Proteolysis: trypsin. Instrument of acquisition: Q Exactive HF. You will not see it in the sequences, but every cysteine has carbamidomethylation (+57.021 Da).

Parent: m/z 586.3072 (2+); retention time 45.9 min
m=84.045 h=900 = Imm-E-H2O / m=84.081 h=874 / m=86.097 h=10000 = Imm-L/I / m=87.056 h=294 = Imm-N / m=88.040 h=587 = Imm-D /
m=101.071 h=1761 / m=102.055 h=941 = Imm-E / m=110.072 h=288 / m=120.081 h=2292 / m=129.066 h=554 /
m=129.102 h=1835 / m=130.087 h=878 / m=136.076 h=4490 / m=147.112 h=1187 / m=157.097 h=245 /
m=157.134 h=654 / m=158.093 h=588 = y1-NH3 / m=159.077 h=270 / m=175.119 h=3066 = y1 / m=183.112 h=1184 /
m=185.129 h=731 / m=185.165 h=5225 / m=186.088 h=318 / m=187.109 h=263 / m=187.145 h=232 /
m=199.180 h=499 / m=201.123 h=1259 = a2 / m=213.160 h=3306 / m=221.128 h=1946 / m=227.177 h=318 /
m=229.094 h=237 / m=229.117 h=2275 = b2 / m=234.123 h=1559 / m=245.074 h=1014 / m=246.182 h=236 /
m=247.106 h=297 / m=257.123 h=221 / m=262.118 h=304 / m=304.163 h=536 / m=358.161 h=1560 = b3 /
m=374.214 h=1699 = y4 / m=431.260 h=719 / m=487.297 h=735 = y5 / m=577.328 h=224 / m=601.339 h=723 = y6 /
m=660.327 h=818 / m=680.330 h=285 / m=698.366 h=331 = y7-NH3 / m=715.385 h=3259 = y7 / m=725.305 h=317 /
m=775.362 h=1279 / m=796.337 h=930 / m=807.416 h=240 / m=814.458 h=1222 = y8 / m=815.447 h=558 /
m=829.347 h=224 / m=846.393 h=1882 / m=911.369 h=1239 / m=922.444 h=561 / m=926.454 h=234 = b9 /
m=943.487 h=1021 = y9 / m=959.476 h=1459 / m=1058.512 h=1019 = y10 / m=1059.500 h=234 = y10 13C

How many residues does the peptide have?
Residues: 11.

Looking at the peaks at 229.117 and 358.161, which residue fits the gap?
The gap equals 129.044 and corresponds to glutamate (E), which has a residue mass of 129.043.

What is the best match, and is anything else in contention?
IDEVNNLGAAR, probability 0.99

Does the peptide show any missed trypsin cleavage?
Missed sites: 0.